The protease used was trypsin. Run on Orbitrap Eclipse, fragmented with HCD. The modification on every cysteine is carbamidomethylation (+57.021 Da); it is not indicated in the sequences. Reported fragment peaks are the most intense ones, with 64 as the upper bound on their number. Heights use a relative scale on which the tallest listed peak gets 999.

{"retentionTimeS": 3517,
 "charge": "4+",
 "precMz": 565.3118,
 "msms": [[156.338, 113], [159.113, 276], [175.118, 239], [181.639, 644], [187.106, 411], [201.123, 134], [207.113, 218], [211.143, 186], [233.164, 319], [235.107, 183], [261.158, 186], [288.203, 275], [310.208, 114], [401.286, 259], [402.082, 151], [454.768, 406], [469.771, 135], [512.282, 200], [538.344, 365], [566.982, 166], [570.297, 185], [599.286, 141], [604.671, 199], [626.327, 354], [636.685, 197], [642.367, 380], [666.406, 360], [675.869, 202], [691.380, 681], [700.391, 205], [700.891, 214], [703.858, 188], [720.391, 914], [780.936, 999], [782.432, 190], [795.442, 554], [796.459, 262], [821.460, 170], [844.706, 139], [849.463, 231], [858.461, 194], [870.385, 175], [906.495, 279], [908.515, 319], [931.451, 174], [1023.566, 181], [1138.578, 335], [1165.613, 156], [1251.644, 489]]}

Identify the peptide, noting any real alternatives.
* VSFINHPLVLDDIEQHIIR (99%)

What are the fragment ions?
780.936 y13++
720.391 y18+++
691.380 y17+++
795.442 y6
187.106 b2
454.768 y7++
642.367 y16+++
538.344 y4
666.406 y5
626.327 y10++
1138.578 y9
908.515 b8
233.164 internal FI-CO
906.495 y15++
159.113 a2
288.203 y2
401.286 y3
175.118 y1
849.463 y14++
207.113 internal SF-CO
675.869 b12++
512.282 y8++
604.671 y15+++
211.143 internal PL
261.158 internal FI
235.107 internal SF
1023.566 y8

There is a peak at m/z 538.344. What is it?
m/z 538.344 = y4; the last 4 residues (HIIR), charge 1+.

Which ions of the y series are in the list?
y1, y2, y3, y4, y5, y6, y7, y8, y9, y10, y13, y14, y15, y16, y17 and y18.